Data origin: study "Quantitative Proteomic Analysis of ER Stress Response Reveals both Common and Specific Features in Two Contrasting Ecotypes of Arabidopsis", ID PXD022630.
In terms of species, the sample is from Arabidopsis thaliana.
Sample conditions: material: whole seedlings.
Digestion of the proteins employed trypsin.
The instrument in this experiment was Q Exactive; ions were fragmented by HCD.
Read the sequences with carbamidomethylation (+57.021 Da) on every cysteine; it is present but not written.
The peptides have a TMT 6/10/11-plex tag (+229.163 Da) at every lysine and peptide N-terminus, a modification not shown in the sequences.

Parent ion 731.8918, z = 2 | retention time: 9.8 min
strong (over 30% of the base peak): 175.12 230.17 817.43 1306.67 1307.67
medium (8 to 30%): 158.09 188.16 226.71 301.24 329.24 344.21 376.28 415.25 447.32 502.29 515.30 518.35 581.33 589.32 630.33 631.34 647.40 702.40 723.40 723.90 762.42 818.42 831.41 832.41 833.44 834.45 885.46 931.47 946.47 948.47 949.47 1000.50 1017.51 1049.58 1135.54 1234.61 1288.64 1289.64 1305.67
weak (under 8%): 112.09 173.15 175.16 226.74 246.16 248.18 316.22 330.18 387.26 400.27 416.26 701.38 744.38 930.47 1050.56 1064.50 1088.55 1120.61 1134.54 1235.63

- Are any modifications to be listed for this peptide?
  Negative.

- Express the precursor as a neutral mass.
  The value is 1461.769 Da, the product of (m/z − 1.00728) and 2.

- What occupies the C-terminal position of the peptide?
  Arginine, written R.

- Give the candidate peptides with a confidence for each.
  VADDNSVSVTAR
Est. probability: 0.99
Runners-up: -

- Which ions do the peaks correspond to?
  Imm-R-NH3 (112.09), y(1)-NH3 (158.09), y(1) (175.12), whole tag (230.17), y(2) (246.16), a(1) (301.24), b(1) (329.24), y(3)-NH3 (330.18), b(2) (400.27), b(3) (515.30), b(4) (630.33), b(5) (744.38), b(6) (831.41), y(8) (833.44), b(7) (930.47), y(9) (948.47), b(8) (1017.51), y(11) (1134.54), b(11) (1288.64), b(11) M+1 (1289.64)
Apparently also in the isolation window: NASSIDEAAK (2+), giving y(1) (376.28), b(2) (415.25), y(2) (447.32), b(3) (502.29), y(3) (518.35), b(4) (589.32), b(5) (702.40), y(5) (762.42), b(6) (817.43), b(7) (946.47), y(8) (1049.58), b(9) (1088.55), y(9) (1120.61)